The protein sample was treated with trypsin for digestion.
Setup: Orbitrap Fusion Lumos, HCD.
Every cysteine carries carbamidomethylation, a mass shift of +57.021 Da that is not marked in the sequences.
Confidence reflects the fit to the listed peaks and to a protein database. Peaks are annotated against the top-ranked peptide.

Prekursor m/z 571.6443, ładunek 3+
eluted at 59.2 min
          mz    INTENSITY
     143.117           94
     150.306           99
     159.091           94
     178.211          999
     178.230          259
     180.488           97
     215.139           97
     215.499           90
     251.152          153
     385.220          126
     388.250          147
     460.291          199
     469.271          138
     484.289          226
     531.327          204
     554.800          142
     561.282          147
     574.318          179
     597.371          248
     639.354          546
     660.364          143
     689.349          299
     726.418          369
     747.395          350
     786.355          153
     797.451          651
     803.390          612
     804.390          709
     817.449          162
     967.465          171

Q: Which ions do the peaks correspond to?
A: 388.250 [y3], 484.289 [b4], 574.318 [y5], 597.371 [b5], 689.349 [y6], 726.418 [b6], 786.355 [y7-NH3], 797.451 [b7], 803.390 [y7]

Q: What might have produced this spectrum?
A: K(gg)VAAIEALNDGELQK [99%]

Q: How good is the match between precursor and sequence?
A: Computed m/z 571.6441, giving +0.4 ppm error.

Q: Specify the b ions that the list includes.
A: b4, b5, b6 and b7.

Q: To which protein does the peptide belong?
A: Putative protein FAM10A4 (ST13P4, Q8IZP2), residues 114 to 128; the same sequence is also encoded elsewhere (other genes: 1).

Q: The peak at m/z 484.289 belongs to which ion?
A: The peak at m/z 484.289 belongs to b4, i.e. the first 4 residues (KVAA), charge 1+.